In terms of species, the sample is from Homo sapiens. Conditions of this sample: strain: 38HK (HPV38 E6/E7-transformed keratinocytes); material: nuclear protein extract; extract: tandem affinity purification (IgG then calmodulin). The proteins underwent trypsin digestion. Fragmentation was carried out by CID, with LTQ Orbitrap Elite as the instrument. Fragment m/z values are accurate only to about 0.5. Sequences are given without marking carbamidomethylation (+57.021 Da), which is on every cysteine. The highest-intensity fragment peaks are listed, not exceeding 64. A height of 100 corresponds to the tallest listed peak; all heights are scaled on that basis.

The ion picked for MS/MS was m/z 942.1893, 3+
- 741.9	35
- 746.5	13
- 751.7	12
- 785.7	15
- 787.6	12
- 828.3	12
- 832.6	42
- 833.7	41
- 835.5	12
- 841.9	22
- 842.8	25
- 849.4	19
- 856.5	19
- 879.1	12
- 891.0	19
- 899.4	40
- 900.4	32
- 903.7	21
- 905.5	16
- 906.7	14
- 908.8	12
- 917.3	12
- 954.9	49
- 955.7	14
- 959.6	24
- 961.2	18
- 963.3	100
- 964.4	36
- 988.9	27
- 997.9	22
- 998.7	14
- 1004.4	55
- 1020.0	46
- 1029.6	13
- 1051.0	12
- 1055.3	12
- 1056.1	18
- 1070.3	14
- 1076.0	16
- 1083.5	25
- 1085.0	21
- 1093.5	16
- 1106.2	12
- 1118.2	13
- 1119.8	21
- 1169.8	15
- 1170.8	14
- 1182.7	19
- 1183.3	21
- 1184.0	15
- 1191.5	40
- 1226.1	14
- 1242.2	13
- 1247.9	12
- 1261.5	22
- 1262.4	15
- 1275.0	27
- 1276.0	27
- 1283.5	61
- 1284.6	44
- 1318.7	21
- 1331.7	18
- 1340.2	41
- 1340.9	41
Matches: none found
Precursor neutral mass: 2823.546 Da